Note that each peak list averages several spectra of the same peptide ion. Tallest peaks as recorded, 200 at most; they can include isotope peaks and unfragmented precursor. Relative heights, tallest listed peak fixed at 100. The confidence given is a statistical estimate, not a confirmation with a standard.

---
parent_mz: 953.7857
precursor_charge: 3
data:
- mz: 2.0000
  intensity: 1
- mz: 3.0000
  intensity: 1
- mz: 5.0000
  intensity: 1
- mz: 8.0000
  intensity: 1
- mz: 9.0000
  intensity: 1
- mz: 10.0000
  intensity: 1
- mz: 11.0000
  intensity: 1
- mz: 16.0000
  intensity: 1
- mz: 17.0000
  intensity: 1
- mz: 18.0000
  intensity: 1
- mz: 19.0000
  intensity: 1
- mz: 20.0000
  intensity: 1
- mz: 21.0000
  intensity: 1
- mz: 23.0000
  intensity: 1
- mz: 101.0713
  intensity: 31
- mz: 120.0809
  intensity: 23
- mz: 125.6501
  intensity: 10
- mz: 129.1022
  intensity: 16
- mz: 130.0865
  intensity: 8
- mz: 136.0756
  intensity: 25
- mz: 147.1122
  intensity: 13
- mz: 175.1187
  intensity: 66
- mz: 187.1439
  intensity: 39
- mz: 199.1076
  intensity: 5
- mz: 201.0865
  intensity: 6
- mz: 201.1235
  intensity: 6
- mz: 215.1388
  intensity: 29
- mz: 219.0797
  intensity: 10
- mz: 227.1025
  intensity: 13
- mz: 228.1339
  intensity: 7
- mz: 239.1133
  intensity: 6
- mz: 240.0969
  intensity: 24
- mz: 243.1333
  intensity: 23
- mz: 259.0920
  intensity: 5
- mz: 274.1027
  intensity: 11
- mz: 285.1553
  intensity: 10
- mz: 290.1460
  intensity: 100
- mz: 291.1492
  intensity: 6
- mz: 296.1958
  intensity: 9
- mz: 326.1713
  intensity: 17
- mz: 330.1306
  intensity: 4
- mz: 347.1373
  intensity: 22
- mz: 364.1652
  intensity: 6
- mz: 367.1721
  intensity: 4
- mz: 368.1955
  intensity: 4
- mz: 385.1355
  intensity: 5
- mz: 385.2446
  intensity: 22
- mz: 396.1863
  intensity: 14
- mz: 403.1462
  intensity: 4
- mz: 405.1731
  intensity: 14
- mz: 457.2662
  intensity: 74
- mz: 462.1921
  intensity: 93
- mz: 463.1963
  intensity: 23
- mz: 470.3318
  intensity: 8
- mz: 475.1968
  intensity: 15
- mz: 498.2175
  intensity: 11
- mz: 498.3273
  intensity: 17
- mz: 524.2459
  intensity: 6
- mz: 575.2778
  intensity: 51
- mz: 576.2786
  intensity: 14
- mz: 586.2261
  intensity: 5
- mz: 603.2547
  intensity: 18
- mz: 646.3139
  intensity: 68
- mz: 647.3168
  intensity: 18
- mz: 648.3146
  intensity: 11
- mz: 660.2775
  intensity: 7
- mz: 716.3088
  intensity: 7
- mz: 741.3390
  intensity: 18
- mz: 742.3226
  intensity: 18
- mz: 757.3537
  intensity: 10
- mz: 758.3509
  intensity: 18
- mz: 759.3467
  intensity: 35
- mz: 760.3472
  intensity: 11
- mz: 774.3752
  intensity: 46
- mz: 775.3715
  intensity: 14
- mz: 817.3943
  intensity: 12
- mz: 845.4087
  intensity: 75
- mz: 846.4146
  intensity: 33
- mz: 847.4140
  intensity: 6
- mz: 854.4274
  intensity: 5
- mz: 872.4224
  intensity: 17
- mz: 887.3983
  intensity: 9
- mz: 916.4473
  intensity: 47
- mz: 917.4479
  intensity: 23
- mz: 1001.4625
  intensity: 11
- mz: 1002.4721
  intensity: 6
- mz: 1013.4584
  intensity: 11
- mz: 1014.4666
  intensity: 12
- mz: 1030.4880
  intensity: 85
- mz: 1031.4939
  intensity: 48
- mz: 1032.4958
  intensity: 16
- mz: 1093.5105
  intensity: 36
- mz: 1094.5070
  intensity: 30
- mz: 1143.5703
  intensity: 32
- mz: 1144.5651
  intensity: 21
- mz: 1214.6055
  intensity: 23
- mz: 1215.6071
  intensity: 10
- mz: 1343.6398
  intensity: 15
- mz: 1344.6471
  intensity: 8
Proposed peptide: SMQQQGVLETGDLEEALNAAQAIGDDR
Est. probability: 0.99
Modifications: none | Chemical formula: C116H191N35O47S | Explained intensity: 73%
Peak annotations: y2 = 290.1460; y4 = 462.1921; y10 = 1030.4880; y8 = 845.4087; y6 = 646.3139; y1 = 175.1187; y5 = 575.2778; y10 13C = 1031.4939; y9 = 916.4473; y7 = 774.3752; b7 = 759.3467; y8 13C = 846.4146; y11 = 1143.5703; imm(Q) = 101.0713; internal LE-CO = 215.1388; y9 13C = 917.4479; y12 = 1214.6055; y4 13C = 463.1963; internal LE = 243.1333; b3 = 347.1373; y11 13C = 1144.5651; b7-NH3 = 742.3226; y6 13C = 647.3168; b7-H2O = 741.3390; b5 = 603.2547; b8 = 872.4224; y10 13C2 = 1032.4958; b4 = 475.1968; y13 = 1343.6398; y7 13C = 775.3715; y3 = 405.1731; y5 13C = 576.2786; y10-NH3 13C = 1014.4666; b9 = 1001.4625; y6 13C2 = 648.3146; b7 13C = 760.3472; y10-NH3 = 1013.4584; internal TGD = 274.1027; y7-NH3 = 757.3537; b2 = 219.0797; internal QGV = 285.1553; y12 13C = 1215.6071; y13 13C = 1344.6471; internal LN = 228.1339; b6 = 660.2775; y8 13C2 = 847.4140; y2 13C = 291.1492; internal EA = 201.0865; b9 13C = 1002.4721; b8-H2O = 854.4274; internal EE = 259.0920; b5-NH3 = 586.2261; internal ETGD = 403.1462; internal EEA = 330.1306

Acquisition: Species: Escherichia coli. The peptide ions were fragmented by HCD.